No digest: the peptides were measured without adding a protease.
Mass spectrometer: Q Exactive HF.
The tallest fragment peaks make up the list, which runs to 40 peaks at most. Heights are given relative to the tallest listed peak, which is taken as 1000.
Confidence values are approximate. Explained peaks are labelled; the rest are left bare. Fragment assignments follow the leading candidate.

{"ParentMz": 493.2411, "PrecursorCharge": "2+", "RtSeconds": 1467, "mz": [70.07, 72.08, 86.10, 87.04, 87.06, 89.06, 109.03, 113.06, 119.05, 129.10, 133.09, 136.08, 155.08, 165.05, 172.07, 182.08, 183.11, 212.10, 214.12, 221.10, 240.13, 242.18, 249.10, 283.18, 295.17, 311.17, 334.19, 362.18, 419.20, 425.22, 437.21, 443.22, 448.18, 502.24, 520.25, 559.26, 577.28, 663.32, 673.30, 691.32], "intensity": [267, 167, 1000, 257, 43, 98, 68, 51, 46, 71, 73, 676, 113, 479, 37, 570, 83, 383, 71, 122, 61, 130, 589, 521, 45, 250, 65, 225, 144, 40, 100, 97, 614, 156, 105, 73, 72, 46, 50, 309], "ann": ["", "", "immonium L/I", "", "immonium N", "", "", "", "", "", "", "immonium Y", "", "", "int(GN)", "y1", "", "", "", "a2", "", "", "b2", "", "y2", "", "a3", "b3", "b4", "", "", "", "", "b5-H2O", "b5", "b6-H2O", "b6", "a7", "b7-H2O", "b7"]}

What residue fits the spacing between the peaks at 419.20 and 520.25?
Observed 101.05, residue mass 101.05, matched to threonine (T).

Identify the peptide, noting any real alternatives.
1) [Gln->pyro-Glu]-QHIGTGNLY: 99%

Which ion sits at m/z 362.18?
m/z 362.18 corresponds to b3, i.e. the first 3 residues (QHI), charge 1+.